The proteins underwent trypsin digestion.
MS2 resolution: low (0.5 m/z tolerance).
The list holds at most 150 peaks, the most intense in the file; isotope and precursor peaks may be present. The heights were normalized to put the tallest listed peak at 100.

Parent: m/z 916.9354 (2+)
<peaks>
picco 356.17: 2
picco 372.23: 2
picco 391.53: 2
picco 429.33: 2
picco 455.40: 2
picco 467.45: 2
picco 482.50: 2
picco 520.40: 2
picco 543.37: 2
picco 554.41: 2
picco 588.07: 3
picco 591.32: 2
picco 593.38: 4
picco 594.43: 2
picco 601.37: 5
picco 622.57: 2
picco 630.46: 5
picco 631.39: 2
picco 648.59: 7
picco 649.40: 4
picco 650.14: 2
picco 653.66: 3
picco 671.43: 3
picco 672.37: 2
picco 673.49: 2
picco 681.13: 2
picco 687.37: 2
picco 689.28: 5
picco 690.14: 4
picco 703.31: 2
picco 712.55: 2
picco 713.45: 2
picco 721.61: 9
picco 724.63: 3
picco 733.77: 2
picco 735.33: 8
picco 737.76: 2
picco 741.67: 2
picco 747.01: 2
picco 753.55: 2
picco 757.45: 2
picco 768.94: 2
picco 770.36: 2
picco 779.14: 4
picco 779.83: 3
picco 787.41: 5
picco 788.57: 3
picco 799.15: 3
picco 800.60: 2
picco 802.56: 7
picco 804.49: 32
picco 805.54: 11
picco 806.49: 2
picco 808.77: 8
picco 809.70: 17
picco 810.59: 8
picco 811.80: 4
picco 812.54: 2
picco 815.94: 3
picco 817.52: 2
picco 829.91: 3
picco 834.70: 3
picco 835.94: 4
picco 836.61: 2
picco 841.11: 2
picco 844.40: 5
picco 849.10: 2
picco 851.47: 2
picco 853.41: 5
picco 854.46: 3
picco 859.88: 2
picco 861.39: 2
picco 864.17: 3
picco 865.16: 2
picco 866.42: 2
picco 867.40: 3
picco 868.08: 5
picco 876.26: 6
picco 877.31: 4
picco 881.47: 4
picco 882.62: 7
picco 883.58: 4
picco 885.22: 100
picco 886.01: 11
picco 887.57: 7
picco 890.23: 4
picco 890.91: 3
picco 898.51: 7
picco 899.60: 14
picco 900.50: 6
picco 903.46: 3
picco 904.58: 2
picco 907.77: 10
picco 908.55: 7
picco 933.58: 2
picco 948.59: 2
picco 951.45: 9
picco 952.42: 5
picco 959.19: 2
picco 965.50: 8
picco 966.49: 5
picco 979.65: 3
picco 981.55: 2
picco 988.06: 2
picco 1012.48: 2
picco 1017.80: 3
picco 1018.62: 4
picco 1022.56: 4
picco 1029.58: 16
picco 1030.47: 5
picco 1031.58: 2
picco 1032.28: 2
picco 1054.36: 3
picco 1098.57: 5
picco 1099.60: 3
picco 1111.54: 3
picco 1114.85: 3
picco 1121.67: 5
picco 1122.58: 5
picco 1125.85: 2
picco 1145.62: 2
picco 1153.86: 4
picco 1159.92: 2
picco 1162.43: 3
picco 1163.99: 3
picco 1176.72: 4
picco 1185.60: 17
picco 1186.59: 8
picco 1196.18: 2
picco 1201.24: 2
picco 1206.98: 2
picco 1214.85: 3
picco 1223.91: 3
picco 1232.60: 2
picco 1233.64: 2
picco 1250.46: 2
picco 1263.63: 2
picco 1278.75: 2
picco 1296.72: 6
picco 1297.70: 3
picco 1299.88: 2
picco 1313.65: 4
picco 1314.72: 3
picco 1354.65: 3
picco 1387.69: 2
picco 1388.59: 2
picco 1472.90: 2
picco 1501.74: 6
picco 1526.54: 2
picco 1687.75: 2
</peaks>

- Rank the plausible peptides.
  YIDKQSFM[Oxidation]PNFNQGK, probability 99%

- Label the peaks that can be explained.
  {"520.40": "b4", "593.38": "y5", "594.43": "y5 13C", "630.46": "b5-18", "721.61": "y12(2+)", "735.33": "b6", "787.41": "y7-17", "788.57": "y7-17 13C", "804.49": "y7", "805.54": "y7 13C", "882.62": "b7", "883.58": "b7 13C", "907.77": "precursor-18(2+)", "951.45": "y8", "952.42": "y8 13C", "1029.58": "b8", "1030.47": "b8 13C", "1185.60": "y10", "1186.59": "y10 13C", "1296.72": "y11-17", "1297.70": "y11-17 13C", "1313.65": "y11", "1314.72": "y11 13C", "1501.74": "b12"}

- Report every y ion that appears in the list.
  y5, y7, y8, y10, y11 and y12.

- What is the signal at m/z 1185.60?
  That peak, m/z 1185.60, is y10: the last 10 residues (SFMPNFNQGK), charge 1+.

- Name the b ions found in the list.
  b4, b6, b7, b8 and b12.

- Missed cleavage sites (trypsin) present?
  1, C-terminal to K4.